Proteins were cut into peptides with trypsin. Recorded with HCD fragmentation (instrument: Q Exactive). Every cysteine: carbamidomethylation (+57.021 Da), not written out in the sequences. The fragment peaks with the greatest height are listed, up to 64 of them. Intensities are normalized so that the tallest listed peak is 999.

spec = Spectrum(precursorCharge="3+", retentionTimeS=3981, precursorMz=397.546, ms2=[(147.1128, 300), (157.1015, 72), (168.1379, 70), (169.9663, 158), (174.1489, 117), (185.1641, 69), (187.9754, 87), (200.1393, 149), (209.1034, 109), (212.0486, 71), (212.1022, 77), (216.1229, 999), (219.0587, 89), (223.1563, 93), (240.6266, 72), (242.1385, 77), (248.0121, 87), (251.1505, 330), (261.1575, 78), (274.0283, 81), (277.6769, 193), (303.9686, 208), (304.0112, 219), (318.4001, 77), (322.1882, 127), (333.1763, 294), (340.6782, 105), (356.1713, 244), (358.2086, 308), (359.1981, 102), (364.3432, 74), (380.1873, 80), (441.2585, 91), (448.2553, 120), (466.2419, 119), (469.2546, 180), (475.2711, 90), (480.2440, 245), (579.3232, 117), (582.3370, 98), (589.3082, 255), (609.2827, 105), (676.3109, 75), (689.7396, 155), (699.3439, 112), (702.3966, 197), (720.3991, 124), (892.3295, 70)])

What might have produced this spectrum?
FAHLLEFGEK, probability 99%

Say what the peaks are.
y1: 147.1128
y3: 333.1763
y4: 480.2440
y4++: 240.6266
y5: 609.2827
b3: 356.1713
b4: 469.2546
b5: 582.3370
a4: 441.2585
internal-AHL: 322.1882

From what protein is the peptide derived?
Transcription factor IIIB 90 kDa subunit (BRF1, G3X7R9), residues 190 to 199.

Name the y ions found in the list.
y1, y3, y4 and y5.